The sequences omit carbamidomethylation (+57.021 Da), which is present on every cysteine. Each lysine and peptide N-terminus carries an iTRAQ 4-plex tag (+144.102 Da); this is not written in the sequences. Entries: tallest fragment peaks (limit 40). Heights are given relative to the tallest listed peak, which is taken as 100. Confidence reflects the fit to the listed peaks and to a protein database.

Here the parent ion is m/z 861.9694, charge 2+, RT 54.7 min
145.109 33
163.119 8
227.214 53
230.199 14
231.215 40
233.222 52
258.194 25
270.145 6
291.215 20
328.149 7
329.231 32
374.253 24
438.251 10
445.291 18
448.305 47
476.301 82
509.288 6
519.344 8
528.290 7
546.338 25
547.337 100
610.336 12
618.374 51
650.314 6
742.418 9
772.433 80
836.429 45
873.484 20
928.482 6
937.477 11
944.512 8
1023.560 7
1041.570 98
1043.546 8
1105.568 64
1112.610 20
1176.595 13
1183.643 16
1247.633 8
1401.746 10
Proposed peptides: {"IAFAAPATPETAM(+15.99)K": 0.99}
Modified residues: oxidation on M13; Molecular formula: C72[13C]6H127N17[15N]2O22S; Share of listed intensity explained: 81%; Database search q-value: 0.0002
Annotated peaks:
y1: 291.22
y2: 438.25
y3: 509.29
y4: 610.34
y6: 836.43
y7: 937.48
y9: 1105.57
y11: 1247.63
b1: 258.19
b2: 329.23
b3: 476.30
b4: 547.34
b5: 618.37
y2-CH4SO: 374.25
y3-CH4SO: 445.29
y4-CH4SO: 546.34
y6-CH4SO: 772.43
y7-CH4SO: 873.48
y8-CH4SO: 944.51
y9-CH4SO: 1041.57
y10-CH4SO: 1112.61
y11-CH4SO: 1183.64
y13-CH4SO: 1401.75
a1: 230.20
a3: 448.31
a4: 519.34
int. PAT: 270.15
int. TPE: 328.15
cleaved tag: 145.11

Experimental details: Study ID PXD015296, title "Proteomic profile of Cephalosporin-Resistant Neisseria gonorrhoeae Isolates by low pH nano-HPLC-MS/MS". The sample was taken from Neisseria gonorrhoeae. Cleavage enzyme: trypsin. Instrument = Q Exactive.